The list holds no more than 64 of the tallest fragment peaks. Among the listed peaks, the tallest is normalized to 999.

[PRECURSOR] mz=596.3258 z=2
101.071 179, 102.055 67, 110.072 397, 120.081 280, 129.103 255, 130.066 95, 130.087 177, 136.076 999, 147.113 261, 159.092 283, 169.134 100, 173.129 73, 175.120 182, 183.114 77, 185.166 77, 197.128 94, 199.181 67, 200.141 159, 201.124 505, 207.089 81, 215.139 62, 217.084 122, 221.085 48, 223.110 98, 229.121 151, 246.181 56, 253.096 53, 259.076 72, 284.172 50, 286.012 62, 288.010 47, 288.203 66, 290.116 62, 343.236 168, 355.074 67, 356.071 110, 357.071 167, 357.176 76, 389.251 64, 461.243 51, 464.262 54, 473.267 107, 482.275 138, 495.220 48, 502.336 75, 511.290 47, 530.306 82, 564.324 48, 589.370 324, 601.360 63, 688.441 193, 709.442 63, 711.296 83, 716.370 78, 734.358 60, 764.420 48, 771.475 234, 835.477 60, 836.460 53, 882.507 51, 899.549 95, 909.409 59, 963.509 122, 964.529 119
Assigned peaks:
175.120  y1 +R
288.203  y2 +L
389.251  y3 +T
502.336  y4 +L
589.370  y5 +S
688.441  y6 +V
835.477  y7 +M(+15.99)
482.275  y8 2+ +Q
229.121  b2 +DL
357.176  b3 +Q
771.475  y7-CH4SO
473.267  y8-H2O 2+
530.306  y9-NH3 2+
201.124  a2
564.324  prec-CH4SO 2+
101.071  imm Q
Peptide: DLQM(+15.99)VSLTLR
Certainty: secure
Formula: C50H90N14O17S
Calculated monoisotopic mass: 1190.6329 Da
Precursor error: +3.5 ppm
Bond coverage: 8 of 9
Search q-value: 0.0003
Source protein: Prohibitin-1 (PHB1, P40961)
Residues: 86-95
Protein's organism: Saccharomyces cerevisiae
Neutral mass: 1190.637 Da
Residues the ladder does not order: D1-L2

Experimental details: Organism(s): Saccharomyces cerevisiae. The digesting enzyme was trypsin. Peptides were fragmented with HCD.